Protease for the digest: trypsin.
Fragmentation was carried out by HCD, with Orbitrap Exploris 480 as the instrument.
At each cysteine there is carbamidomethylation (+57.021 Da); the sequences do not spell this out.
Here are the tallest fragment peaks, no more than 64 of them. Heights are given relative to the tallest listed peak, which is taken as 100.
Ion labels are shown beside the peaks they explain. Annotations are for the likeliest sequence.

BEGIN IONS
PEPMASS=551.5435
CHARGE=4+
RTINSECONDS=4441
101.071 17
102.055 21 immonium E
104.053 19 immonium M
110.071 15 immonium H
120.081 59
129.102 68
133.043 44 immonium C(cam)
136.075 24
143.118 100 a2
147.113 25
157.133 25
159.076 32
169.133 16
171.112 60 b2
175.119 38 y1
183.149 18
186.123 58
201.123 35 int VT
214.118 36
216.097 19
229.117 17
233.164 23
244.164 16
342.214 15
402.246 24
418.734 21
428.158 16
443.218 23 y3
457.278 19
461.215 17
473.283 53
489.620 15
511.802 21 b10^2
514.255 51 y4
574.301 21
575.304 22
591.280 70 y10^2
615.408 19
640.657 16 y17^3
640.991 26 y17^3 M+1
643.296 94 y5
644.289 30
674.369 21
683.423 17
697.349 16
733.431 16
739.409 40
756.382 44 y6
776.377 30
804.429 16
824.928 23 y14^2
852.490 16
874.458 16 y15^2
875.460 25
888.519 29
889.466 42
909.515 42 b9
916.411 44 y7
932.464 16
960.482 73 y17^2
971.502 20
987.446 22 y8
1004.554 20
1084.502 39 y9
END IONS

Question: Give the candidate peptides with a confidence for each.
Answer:
1. LGIGDVTRPLPPACIEAMHR (prob. 99%)

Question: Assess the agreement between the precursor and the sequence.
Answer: Theory gives m/z 551.5423; the error is then +2.1 ppm.

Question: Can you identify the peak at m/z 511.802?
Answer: m/z 511.802: b10^2, the first 10 residues (LGIGDVTRPL), charge 2+.

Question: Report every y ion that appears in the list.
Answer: y1, y3, y4, y5, y6, y7, y8, y9, y10, y14, y15 and y17.